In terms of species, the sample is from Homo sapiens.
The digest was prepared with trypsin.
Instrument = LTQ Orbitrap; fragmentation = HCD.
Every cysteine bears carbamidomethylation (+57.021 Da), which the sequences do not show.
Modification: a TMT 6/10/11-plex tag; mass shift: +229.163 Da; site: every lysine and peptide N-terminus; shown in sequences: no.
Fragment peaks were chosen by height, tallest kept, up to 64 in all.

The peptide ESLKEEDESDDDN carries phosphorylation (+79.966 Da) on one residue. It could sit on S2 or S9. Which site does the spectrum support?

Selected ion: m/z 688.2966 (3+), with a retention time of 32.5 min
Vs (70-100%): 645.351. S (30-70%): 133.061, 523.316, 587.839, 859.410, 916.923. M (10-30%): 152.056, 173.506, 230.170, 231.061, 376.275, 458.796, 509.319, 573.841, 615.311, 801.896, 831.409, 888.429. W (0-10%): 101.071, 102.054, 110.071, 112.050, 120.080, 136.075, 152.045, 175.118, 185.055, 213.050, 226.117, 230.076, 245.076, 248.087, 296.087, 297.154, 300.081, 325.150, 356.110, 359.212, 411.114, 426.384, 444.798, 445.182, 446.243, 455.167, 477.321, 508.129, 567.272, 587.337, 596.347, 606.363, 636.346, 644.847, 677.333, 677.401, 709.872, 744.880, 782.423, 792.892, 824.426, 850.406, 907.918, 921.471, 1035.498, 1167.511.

It is S9, and not S2, that fits b5²⁺ at 523.316, b6²⁺ at 587.839 and b7²⁺ at 645.351. site: S9 | peptide: ESLKEEDES(ph)DDDN.

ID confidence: very high
Fragment assignments: b7²⁺ = 645.351; b12-H3PO4²⁺ = 916.923; b6²⁺ = 587.839; y1 = 133.061; b11-H3PO4²⁺ = 859.410; b5²⁺ = 523.316; tag ion = 230.170; b4²⁺ = 458.796; b10-H3PO4²⁺ = 801.896; y2-NH3 = 231.061; y2 = 248.087; b8²⁺ = 709.872; y2-H2O = 230.076; b7-H2O²⁺ = 636.346; b1 = 359.212; int ED = 245.076; b2 = 446.243; immonium E = 102.054